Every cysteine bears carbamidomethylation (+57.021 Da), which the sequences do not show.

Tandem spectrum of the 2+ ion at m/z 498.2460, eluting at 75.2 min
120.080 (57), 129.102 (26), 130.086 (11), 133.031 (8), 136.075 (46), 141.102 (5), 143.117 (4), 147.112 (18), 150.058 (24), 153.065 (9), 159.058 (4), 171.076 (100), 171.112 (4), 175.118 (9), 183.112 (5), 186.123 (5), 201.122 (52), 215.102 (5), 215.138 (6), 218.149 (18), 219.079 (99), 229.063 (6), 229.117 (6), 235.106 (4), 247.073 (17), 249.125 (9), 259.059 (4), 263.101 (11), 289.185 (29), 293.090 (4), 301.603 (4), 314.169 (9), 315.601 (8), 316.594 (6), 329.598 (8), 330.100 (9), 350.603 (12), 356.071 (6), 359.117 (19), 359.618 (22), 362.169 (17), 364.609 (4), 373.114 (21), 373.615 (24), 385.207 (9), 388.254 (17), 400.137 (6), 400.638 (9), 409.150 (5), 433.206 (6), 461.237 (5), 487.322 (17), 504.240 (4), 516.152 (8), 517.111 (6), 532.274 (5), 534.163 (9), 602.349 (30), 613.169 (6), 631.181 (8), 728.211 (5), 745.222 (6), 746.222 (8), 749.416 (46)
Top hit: DMFDVVAAK
Reliability: 0.99
Next best: none found
PTMs: none | Chemical formula: C44H70N10O14S | Matched intensity: 52% | Bonds covered: 7 of 8 | Protein: Nebulin (Neb, A0A571BF58) | Position in protein: 1137-1145 | Protein's organism: Mus musculus | Termini: one end was not made by the enzyme | Residues whose order the peaks leave open: D1-M2
Marked peaks: 219.08 = a2 | 120.08 = immonium F | 201.12 = y2-NH3 | 749.42 = y7 | 602.35 = y6 | 289.19 = y3 | 129.10 = y1-H2O | 147.11 = y1 | 218.15 = y2 | 247.07 = b2 | 487.32 = y5 | 362.17 = internal FDV | 388.25 = y4 | 263.10 = internal FD | 130.09 = y1-NH3 | 314.17 = internal DVV | 385.21 = internal DVVA | 229.06 = b2-H2O | 461.24 = internal FDVV | 215.10 = internal DV | 171.11 = internal VA | 235.11 = internal FD-CO | 143.12 = internal VA-CO

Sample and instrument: Species: Mus musculus. Recorded for this sample: strain: C57BL/6J; material: quadriceps muscle; extract: multiplexed kinase inhibitor bead enrichment. Protease used: trypsin. Fragment spectra were generated by HCD and measured on Q Exactive HF.